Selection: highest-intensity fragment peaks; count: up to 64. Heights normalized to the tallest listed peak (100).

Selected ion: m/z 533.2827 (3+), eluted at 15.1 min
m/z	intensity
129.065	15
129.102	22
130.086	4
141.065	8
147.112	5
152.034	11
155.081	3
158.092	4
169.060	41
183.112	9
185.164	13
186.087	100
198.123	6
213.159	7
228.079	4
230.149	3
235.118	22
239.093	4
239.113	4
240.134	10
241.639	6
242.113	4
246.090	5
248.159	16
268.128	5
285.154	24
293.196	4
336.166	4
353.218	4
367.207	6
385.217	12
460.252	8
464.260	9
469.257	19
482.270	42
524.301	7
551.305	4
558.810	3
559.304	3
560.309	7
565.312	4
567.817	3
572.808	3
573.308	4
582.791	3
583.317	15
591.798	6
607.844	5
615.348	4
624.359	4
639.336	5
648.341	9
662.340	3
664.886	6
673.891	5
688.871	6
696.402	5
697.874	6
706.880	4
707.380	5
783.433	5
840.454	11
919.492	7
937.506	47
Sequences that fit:
1. GQVLC(+31.99)KPGSITPHTK, 85%
Mods: dioxidation on C5 | Calculated mass: 1596.8294 Da | Backbone bonds with an ion: 11 of 14 | Protein match: Elongation factor Tu (tufA, Q99QM0) | Species: Caulobacter vibrioides | Neutral mass: 1596.826 Da | Order not shown by the fragments: G1-Q2, L4-K6
Assignments: y1-H2O (129.102) | y1-NH3 (130.086) | y1 (147.112) | internal PG (155.081) | a2 (158.092) | b2-NH3 (169.060) | internal VL-CO (185.164) | b2 (186.087) | internal VL (213.159) | y2-H2O (230.149) | internal PH (235.118) | internal HT (239.113) | y4 2+ (241.639) | internal PGS (242.113) | y2 (248.159) | b3-NH3 (268.128) | b3 (285.154) | internal TPH (336.166) | y3-H2O (367.207) | y3 (385.217) | y9-H2O 2+ (460.252) | y4-H2O (464.260) | y9 2+ (469.257) | y4 (482.270) | y10-H2O 2+ (524.301) | y5-H2O (565.312) | y5 (583.317) | y11-H2O 2+ (591.798) | y12-H2O 2+ (648.341) | y6 (696.402) | y13-H2O 2+ (697.874) | y13 2+ (706.880) | y13 2+ 13C (707.380) | y7 (783.433) | y8 (840.454) | y9-H2O (919.492) | y9 (937.506)

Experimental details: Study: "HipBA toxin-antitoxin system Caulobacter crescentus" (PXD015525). This one is from Caulobacter vibrioides NA1000. Sample details: strain: NA1000; material: cells; genotype: wild type; time: exponential phase; medium: PYE; extract: SCX fraction, IMAC phosphopeptide enrichment. Protease used: trypsin. Setup: Q Exactive, HCD.